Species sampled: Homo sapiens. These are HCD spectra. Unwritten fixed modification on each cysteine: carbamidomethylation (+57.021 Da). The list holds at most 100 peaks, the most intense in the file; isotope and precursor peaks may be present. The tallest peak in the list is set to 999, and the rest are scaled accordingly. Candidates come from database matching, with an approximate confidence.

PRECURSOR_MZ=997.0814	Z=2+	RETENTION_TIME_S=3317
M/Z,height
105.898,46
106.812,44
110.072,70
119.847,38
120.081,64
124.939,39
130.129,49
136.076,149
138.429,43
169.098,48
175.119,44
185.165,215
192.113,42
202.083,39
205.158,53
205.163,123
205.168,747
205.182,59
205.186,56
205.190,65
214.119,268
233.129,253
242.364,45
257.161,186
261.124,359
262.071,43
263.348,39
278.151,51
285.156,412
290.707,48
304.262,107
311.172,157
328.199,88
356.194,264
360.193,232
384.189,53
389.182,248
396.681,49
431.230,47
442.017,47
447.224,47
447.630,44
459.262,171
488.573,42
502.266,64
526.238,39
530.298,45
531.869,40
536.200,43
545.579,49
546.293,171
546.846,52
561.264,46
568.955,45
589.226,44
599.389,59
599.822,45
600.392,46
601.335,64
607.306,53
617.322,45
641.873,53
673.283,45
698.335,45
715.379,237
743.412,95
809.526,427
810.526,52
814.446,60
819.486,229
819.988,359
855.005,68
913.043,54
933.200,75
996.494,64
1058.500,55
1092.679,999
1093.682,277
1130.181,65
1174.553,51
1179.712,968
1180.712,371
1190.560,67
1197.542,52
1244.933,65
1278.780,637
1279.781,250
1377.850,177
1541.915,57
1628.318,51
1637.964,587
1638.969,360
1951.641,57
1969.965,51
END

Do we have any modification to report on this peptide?
Negative.

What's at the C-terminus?
The residue is arginine (R).

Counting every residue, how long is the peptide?
It contains 20 residues.

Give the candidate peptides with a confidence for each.
  AAAAAPYVVSPSVPIPLLTR 0.99

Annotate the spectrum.
136.076: Y immonium, 169.098: internal AP, 175.119: y1, 214.119: b3, 233.129: internal PY-CO, 257.161: a4, 261.124: internal PY, 285.156: b4, 311.172: internal AAAP, 328.199: a5, 356.194: b5, 360.193: internal PYV, 431.230: internal APYV, 459.262: internal PYVV, 546.293: internal PYVVS, 546.846: y10++, 599.389: y5, 600.392: y5 iso1, 715.379: b8, 809.526: y7, 810.526: y7 iso1, 814.446: b9, 819.486: y15++, 819.988: y15++ iso1, 855.005: y16++, 1092.679: y10, 1093.682: y10 iso1, 1179.712: y11, 1180.712: y11 iso1, 1278.780: y12, 1279.781: y12 iso1, 1377.850: y13, 1637.964: y15, 1638.969: y15 iso1